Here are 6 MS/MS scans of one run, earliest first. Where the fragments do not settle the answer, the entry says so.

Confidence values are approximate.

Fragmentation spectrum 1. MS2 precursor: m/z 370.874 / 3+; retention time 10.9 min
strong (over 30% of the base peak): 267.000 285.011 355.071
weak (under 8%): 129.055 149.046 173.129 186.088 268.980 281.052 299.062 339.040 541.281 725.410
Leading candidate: SIGQAITHQR
Confidence: 0.60
Explained peaks: 173.129 = a2, 541.281 = y4, 725.410 = y6

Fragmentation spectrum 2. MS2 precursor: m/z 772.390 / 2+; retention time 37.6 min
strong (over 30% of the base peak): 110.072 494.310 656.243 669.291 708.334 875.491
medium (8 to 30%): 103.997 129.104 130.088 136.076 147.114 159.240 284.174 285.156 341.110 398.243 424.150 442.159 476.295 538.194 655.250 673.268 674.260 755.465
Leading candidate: (-17.03)-QDGGTNLMLHPLHK
Confidence: 0.90
Monoisotopic mass: 1542.7613 Da
Share of listed intensity explained: 55%
Organism: Saccharomyces cerevisiae
Explained peaks: 110.072 = imm(H), 129.104 = y1-H2O, 130.088 = y1-NH3, 147.114 = y1, 284.174 = y2, 341.110 = b4, 424.150 = b5-H2O, 442.159 = b5, 494.310 = y4, 538.194 = b6-H2O, 669.291 = b7, 875.491 = y7

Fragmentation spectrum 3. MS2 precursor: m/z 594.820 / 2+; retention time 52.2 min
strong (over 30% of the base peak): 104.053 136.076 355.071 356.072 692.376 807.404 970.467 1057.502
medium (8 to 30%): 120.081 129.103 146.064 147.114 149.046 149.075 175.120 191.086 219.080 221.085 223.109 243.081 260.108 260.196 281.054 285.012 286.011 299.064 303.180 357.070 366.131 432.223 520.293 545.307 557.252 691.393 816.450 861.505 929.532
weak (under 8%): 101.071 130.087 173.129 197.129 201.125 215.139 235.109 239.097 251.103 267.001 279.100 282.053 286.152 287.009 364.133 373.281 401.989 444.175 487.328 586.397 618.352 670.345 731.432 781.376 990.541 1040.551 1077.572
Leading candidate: MQIDDVNILK
Confidence: 0.99
Monoisotopic mass: 1187.6220 Da
Share of listed intensity explained: 25%
Organism: Saccharomyces cerevisiae
Explained peaks: 101.071 = imm(Q), 104.053 = imm(M), 129.103 = y1-H2O, 130.087 = y1-NH3, 147.114 = y1, 243.081 = b2-NH3, 260.108 = b2, 260.196 = y2, 373.281 = y3, 444.175 = internal DDVN, 487.328 = y4, 520.293 = y9-H2O²⁺, 586.397 = y5, 816.450 = y7, 929.532 = y8, 1040.551 = y9-NH3
Further peaks fit a co-eluting peptide: MSYDFLEQR [z=2] - 175.120 = y1, 219.080 = b2, 303.180 = y2, 432.223 = y3, 545.307 = y4, 692.376 = y5, 807.404 = y6, 970.467 = y7, 1057.502 = y8

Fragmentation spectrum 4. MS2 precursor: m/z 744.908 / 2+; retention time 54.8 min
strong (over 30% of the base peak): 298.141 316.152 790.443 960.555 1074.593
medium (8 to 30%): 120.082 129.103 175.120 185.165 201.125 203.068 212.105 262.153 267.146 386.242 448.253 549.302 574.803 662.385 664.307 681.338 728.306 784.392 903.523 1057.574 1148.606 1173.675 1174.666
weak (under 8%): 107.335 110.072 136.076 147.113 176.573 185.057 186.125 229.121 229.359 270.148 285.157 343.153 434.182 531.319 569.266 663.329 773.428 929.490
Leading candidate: DSLVNGLQLTSVSR
Confidence: 0.99
Monoisotopic mass: 1487.7944 Da
Share of listed intensity explained: 65%
Organism: Saccharomyces cerevisiae
Explained peaks: 175.120 = y1, 185.057 = b2-H2O, 201.125 = internal SL, 203.068 = b2, 262.153 = y2, 285.157 = internal NGL, 298.141 = b3-H2O, 316.152 = b3, 448.253 = y4, 549.302 = y5, 569.266 = b6-NH3, 662.385 = y6, 773.428 = y7-NH3, 790.443 = y7, 903.523 = y8, 960.555 = y9, 1057.574 = y10-NH3, 1074.593 = y10, 1173.675 = y11

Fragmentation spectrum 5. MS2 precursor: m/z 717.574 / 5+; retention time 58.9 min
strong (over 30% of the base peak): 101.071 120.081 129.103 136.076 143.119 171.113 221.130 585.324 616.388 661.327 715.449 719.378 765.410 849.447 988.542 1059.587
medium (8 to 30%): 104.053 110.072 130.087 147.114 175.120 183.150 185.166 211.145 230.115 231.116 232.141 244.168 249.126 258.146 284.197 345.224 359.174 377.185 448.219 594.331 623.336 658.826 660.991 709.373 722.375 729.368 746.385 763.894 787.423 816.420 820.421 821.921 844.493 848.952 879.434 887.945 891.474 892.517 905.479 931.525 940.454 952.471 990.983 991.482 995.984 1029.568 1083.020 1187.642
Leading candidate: VALVGDAAHTTHPLAGQGLNMGQTDVHGLVYALEK
Confidence: 0.90
Monoisotopic mass: 3582.8253 Da
Share of listed intensity explained: 37%
Organism: Saccharomyces cerevisiae
Explained peaks: 101.071 = imm(Q), 104.053 = imm(M), 110.072 = imm(H), 129.103 = y1-H2O, 130.087 = y1-NH3, 136.076 = imm(Y), 143.119 = a2, 147.114 = y1, 171.113 = b2, 258.146 = y2-H2O, 284.197 = b3, 359.174 = internal LNM, 623.336 = y5, 765.410 = y14²⁺, 820.421 = b17²⁺, 821.921 = y15-H2O²⁺, 848.952 = b18²⁺, 849.447 = b18²⁺ iso1, 879.434 = y16-NH3²⁺, 887.945 = y16²⁺, 892.517 = y8, 905.479 = b19²⁺, 1029.568 = y9

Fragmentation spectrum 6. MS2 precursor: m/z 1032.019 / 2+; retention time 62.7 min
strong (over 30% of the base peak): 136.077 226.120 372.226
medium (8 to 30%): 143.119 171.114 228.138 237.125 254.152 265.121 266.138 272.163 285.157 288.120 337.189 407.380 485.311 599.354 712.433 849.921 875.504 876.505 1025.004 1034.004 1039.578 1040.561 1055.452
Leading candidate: GLTYNDTM(+15.99)LYYLNLPQK
Confidence: 0.90
Monoisotopic mass: 2062.0081 Da
Share of listed intensity explained: 65%
Organism: Saccharomyces cerevisiae
Explained peaks: 136.077 = imm(Y), 143.119 = a2, 171.114 = b2, 226.120 = internal PQ, 237.125 = internal TY-CO, 254.152 = b3-H2O, 265.121 = internal TY, 272.163 = b3, 372.226 = y3, 485.311 = y4, 599.354 = y5, 712.433 = y6, 875.504 = y7

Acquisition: The sample was taken from Saccharomyces cerevisiae. The digesting enzyme was trypsin. Note that fragmentation was by HCD.